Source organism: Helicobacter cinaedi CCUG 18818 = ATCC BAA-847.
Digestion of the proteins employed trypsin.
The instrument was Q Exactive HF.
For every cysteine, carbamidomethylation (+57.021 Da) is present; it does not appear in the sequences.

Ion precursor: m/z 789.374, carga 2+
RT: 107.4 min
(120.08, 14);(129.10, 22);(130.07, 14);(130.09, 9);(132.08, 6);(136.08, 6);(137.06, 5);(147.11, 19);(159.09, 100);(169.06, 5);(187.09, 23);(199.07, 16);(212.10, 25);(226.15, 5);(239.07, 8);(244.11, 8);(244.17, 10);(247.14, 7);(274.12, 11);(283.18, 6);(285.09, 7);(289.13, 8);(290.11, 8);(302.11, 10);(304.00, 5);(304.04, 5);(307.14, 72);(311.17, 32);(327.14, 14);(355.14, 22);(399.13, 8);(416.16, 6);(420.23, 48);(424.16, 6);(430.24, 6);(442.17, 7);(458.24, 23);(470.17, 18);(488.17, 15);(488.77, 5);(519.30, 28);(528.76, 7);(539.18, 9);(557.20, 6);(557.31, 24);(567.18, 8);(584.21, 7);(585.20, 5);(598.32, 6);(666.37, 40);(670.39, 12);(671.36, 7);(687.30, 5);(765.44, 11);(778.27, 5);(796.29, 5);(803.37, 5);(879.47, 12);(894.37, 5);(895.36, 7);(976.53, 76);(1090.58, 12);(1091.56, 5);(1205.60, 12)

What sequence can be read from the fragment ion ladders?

The neutral mass is 1576.733 Da for the 2+ precursor at m/z 789.374.

Reading from the C-terminal end, the y series starts at water plus a proton (19.018):
y1 147.11: +128.09 = K
y2 307.14: +160.03 = C(+57.02)
y3 420.23: +113.09 = L/I
y4 519.30: +99.07 = V
y5 666.37: +147.07 = F
y6 765.44: +99.07 = V
y7 879.47: +114.03 = N
y8 976.53: +97.06 = P
y9 1090.58: +114.05 = N
y10 1205.60: +115.02 = D
What is left from the last y ion to MH+: 372.14 = tentatively W + W

These steps get as far as (372.14 Da)DNPNVFVLCK, leaving the gaps open. L is written for L/I.

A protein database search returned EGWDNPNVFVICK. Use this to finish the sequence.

372.14: EGW, 372.143 by calculation
Its calculated mass is 1576.734 Da, and the precursor gives 1576.733.

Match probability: 99%
Fragment annotation: 159.09 = imm W | 976.53 = y8 | 307.14 = y2 | 420.23 = y3 | 666.37 = y5 | 311.17 = PNV internal | 519.30 = y4 | 212.10 = NP internal | 557.31 = PNVFV internal | 458.24 = PNVF internal | 129.10 = y1-H2O | 355.14 = b3-H2O | 147.11 = y1 | 470.17 = b4-H2O | 488.17 = b4 | 120.08 = imm F | 1205.60 = y10 | 879.47 = y7 | 670.39 = PNVFVI internal | 1090.58 = y9 | 765.44 = y6 | 274.12 = IC internal | 302.11 = WD internal | 130.09 = y1-NH3 | 289.13 = y2-H2O | 290.11 = y2-NH3 | 244.11 = GW internal | 895.36 = b8-NH3 | 247.14 = VF internal | 584.21 = b5-H2O | 416.16 = WDN internal | 169.06 = b2-H2O | 585.20 = b5-NH3 | 796.29 = b7-NH3 | 894.37 = b8-H2O | 488.77 = y8^2+